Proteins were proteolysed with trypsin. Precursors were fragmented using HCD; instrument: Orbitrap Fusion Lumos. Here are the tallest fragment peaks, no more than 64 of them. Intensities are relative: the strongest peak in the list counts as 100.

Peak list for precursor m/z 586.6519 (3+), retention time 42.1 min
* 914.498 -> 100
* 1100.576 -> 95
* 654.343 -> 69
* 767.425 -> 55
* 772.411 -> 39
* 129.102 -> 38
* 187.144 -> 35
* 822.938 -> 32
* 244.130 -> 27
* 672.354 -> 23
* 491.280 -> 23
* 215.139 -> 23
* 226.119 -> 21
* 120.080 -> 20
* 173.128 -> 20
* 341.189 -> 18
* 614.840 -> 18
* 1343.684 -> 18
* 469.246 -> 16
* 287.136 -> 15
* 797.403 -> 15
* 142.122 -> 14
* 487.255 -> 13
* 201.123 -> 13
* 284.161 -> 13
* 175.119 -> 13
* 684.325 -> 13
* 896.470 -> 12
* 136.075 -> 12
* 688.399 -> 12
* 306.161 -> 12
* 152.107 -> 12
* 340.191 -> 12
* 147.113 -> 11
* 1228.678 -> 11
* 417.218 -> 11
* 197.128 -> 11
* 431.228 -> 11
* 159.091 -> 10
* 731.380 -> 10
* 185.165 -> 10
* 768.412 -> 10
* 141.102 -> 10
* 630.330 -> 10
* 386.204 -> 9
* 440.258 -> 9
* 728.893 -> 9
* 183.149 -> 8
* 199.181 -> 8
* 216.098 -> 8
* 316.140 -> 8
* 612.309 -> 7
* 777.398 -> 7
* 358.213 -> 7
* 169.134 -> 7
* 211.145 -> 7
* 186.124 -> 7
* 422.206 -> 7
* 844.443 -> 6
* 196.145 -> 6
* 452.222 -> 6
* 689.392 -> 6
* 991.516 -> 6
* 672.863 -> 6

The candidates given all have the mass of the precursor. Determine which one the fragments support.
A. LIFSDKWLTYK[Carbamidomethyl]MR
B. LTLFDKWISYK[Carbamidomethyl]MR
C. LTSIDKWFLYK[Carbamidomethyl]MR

C, sequence LTSIDKWFLYK[Carbamidomethyl]MR. A count of matched b and y ions gives 5 for A, 7 for B and 16 for C.

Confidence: high, 90%
Explained peaks: 175.119 [y1], 306.161 [y2], 491.280 [y3], 654.343 [y4], 767.425 [y5], 914.498 [y6], 1100.576 [y7], 1228.678 [y8], 614.840 [y8 2+], 1343.684 [y9], 672.354 [y9 2+], 728.893 [y10 2+], 772.411 [y11 2+], 822.938 [y12 2+], 215.139 [b2], 991.516 [b8], 197.128 [b2-H2O], 284.161 [b3-H2O], 487.255 [b8-H2O 2+], 187.144 [a2], 173.128 [internal SI-CO], 201.123 [internal SI], 244.130 [internal DK], 120.080 [imm(F)], 136.075 [imm(Y)], 159.091 [imm(W)]